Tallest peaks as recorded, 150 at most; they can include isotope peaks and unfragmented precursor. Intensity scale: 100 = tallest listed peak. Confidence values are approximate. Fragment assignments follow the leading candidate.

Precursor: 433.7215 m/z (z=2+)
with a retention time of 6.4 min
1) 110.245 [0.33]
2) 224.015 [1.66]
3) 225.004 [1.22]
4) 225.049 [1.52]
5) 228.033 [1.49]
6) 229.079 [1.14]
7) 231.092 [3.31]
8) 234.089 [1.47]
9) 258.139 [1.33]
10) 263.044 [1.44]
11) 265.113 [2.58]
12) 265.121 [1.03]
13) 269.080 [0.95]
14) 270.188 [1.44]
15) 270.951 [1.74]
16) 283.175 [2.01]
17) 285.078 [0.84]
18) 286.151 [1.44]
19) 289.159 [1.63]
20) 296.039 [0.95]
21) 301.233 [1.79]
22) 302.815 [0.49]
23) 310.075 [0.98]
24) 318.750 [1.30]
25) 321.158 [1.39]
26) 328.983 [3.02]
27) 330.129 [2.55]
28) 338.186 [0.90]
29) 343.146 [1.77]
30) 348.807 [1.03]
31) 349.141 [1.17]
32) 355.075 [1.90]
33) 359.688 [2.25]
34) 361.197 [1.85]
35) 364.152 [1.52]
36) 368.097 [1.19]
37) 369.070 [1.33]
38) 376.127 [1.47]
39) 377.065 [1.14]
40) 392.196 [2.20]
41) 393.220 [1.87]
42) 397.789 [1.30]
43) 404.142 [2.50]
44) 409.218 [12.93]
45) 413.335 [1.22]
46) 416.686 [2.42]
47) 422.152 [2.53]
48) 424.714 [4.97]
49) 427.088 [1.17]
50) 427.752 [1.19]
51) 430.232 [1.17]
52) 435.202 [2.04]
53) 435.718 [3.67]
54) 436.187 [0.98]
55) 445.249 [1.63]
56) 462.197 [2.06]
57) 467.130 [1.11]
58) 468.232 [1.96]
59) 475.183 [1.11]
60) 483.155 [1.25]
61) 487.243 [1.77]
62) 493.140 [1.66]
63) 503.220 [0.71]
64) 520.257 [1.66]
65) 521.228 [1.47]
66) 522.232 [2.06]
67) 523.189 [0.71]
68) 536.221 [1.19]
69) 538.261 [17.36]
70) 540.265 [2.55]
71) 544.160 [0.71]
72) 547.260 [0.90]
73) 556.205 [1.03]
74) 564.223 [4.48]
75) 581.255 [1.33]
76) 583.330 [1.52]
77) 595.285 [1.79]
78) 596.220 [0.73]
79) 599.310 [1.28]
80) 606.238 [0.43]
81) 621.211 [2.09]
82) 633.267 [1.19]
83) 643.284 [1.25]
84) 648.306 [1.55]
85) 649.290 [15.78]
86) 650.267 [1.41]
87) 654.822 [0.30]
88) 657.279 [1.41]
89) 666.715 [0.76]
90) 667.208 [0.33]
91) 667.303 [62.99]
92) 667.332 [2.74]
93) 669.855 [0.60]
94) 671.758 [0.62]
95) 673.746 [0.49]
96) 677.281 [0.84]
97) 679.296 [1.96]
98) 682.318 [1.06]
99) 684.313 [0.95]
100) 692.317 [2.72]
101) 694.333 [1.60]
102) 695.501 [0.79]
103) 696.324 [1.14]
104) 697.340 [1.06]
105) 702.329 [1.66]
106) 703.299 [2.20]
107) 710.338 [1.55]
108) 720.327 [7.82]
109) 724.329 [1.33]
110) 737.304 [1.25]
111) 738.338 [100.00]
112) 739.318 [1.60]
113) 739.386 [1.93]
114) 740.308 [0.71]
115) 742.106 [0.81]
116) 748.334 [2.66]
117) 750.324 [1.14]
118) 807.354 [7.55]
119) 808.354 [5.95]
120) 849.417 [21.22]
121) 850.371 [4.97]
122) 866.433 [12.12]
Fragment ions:
mz,ion
409.218,y3 +YAR
538.261,y4 +E
667.303,y5 +E
738.338,y6 +A
692.317,b6
392.196,y3-NH3
649.290,y5-H2O
720.327,y6-H2O
424.714,precursor-H2O^2+
866.433,precursor
330.129,int AEE
364.152,int EYA
404.142,int EEY-H2O
422.152,int EEY
Suggested sequence: KAEEYAR
Match confidence: very strong, 98%
PTMs: none
Formula: C37H59N11O13
Theoretical neutral mass: 865.4294 Da
Bond coverage: 5 of 6
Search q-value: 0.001
Protein match: 1-deoxy-D-xylulose-5-phosphate synthase (dxs, B8GXC4)
Organism: Caulobacter vibrioides
Neutral mass: 865.428 Da
Residues whose order the peaks leave open: Y5-A6

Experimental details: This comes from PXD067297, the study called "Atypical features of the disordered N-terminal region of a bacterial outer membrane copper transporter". Sample organism: Caulobacter vibrioides NA1000. Sample conditions: strain: NA1000; medium: PYE. The proteins had been digested by trypsin. MS/MS acquired on timsTOF Pro.